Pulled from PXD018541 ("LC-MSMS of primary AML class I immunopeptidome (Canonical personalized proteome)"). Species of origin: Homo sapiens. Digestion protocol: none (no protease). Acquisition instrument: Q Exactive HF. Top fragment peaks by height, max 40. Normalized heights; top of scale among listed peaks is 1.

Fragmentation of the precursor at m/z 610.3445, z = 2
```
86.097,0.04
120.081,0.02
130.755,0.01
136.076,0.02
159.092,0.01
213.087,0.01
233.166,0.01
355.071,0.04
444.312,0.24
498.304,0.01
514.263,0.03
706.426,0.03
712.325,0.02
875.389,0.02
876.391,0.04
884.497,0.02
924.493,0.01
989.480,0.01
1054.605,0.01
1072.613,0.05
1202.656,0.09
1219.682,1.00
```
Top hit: RELDTLRGIF
Posterior probability: 0.90
Competing matches: -
Mods: none
Monoisotopic mass: 1218.6721 Da
Precursor mass error: +1.9 ppm
Bond coverage: 3 of 9
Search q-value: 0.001
Identified fragments: parent = 1219.682, imm. L/I = 86.097, y6 = 706.426, b4 = 514.263, b7 = 884.497, imm. F = 120.081, b8-NH3 = 924.493, b9 = 1054.605